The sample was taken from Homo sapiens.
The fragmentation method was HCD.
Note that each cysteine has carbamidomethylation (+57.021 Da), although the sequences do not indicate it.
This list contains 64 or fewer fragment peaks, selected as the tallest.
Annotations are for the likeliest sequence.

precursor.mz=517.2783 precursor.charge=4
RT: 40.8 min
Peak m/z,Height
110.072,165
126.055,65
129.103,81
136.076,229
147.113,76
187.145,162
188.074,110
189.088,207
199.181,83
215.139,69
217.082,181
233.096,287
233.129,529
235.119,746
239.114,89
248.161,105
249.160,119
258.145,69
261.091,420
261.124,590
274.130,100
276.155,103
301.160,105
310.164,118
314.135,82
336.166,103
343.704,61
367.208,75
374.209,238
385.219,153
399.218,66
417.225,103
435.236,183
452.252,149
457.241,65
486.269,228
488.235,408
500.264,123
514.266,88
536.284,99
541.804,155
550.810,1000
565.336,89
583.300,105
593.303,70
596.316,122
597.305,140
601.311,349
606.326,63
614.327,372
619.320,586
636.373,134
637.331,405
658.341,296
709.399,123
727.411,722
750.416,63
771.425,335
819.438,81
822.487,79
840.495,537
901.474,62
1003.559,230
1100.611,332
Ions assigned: 110.072 is immonium H | 129.103 is y1-H2O | 136.076 is immonium Y | 147.113 is y1 | 187.145 is internal-TI-CO | 189.088 is internal-SE-CO | 215.139 is internal-TI | 217.082 is internal-SE | 233.129 is internal-PY-CO | 235.119 is b2 | 239.114 is internal-TH | 248.161 is y2 | 261.124 is internal-PY | 310.164 is b6-H2O++ | 314.135 is internal-SEP | 336.166 is b3 | 367.208 is y3-H2O | 374.209 is internal-PYI | 385.219 is y3 | 417.225 is b4-H2O | 435.236 is b4 | 486.269 is y4 | 536.284 is b5 | 541.804 is y9-H2O++ | 550.810 is y9++ | 596.316 is y5-H2O | 597.305 is y5-NH3 | 606.326 is y10-H2O++ | 614.327 is y5 | 619.320 is b6-H2O | 637.331 is b6 | 709.399 is y6-H2O | 727.411 is y6 | 750.416 is b7 | 819.438 is b8-H2O | 822.487 is y7-H2O | 840.495 is y7 | 1003.559 is y8 | 1100.611 is y9
Rank 1: HPTVTTISEPYIIQTHTK, 99%
Modified residues: none | Calculated monoisotopic mass: 2065.0844 Da | Error: -0.2 ppm | Share of listed intensity explained: 71% | Bond coverage: 15 of 17 | Protein: Leucine-rich repeat-containing protein 4 (LRRC4, Q9HBW1) | Position in protein: 628-645 | Precursor neutral mass: 2065.084 Da | Residues whose order the peaks leave open: H1-P2, S8-E9